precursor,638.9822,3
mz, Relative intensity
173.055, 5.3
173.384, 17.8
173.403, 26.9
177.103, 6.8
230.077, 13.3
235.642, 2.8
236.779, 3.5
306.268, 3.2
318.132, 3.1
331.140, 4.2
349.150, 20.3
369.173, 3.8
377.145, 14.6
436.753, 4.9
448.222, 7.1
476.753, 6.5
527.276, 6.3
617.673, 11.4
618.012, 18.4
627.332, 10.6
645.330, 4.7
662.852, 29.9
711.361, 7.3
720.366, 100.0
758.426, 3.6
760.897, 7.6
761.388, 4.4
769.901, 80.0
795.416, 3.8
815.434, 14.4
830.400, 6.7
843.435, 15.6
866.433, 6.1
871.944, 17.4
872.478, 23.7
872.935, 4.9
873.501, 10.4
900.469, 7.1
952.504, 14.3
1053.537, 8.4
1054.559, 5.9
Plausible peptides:
1. N[Deamidated]GGFVDASLTHGLENGLGR (0.98)
Formula: C81H127N25O29
Mass error: +0.8 ppm
Precursor neutral mass: 1913.925 Da
Residues whose order the peaks leave open: N1-G2, S8-L9, E14-R19
Fragment ions: y14^2+ at 720.366, y15^2+ at 769.901, y13^2+ at 662.852, a4 at 349.150, y17^2+ at 871.944, y16^2+ at 843.435, b4 at 377.145, y8 at 815.434, y9 at 952.504, b3 at 230.077, y12^2+ at 627.332, y10 at 1053.537, y15-H2O^2+ at 760.897, y14-H2O^2+ at 711.361, y9^2+ at 476.753, y10^2+ at 527.276, b2 at 173.055, y6 at 645.330, y15-NH3^2+ at 761.388, y7 at 758.426

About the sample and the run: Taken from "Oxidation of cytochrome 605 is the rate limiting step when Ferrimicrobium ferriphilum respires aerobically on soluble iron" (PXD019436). The sample was taken from Ferrimicrobium acidiphilum DSM 19497. Recorded for this sample: run type: fraction series; strain: DSM 19497; material: cells; fraction: basic reverse phase fraction 09. enzyme=trypsin. Instrument: Orbitrap Fusion, HCD.